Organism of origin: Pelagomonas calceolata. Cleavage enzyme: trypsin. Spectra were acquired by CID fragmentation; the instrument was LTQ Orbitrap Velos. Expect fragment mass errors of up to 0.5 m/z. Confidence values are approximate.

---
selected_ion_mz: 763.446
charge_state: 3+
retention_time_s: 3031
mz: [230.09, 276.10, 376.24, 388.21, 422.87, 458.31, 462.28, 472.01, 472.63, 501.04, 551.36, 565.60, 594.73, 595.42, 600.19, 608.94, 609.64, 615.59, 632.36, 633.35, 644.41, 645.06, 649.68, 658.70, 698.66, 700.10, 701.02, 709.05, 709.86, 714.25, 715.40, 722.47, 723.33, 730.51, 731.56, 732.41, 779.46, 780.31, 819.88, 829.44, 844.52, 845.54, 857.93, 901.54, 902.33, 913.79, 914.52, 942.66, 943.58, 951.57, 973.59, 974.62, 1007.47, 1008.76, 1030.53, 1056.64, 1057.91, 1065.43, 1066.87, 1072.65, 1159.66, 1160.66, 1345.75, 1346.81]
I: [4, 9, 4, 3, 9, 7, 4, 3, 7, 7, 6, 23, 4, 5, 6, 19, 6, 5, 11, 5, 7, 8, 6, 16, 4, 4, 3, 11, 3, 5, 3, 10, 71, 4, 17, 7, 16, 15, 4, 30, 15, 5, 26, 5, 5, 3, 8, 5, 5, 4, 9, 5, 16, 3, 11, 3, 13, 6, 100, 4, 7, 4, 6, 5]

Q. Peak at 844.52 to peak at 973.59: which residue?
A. The gap equals 129.07 and corresponds to glutamate (E), which has a residue mass of 129.04.

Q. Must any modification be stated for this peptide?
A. Yes, it is modified: a TMT 6/10/11-plex tag on the N-terminus and a TMT 6/10/11-plex tag on K4.

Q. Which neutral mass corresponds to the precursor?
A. Evaluating 3 × (m/z − 1.00728) gives 2287.316 Da.

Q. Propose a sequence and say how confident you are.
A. (+229.16)-GTVK(+229.16)VGESVEIVGLGETR
Conf.: confident, 99%
Not ruled out: none

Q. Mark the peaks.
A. 723.33 is y14++ or b10++, 829.44 is b12++, 857.93 is b13++, 565.60 is b7++, 608.94 is b8++, 731.56 is y7+, 658.70 is b9++, 1007.47 is b16++, 779.46 is b11++, 844.52 is y8+, 1057.91 is b17++, 632.36 is y6+, 422.87 is b4++ or y8++, 276.10 is y2+, 973.59 is y9+, 645.06 is y12++, 1159.66 is y11+, 732.41 is y7+ 13C, 501.04 is b6++, 1345.75 is y13+, 1346.81 is y13+ 13C, 974.62 is y9+ 13C, 633.35 is y6+ 13C, 901.54 is y15++, 845.54 is y8+ 13C, 1072.65 is y10+, 1160.66 is y11+ 13C, 462.28 is y4+

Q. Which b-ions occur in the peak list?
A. b6, b7, b8, b9, b11, b12, b13, b16 and b17.

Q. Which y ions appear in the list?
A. y2, y4, y6, y7, y8, y9, y10, y11, y12, y13 and y15.

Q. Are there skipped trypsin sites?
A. 1 missed, following K4.

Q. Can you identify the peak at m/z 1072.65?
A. Identity of m/z 1072.65: y10+ - the last 10 residues (VEIVGLGETR), charge 1+.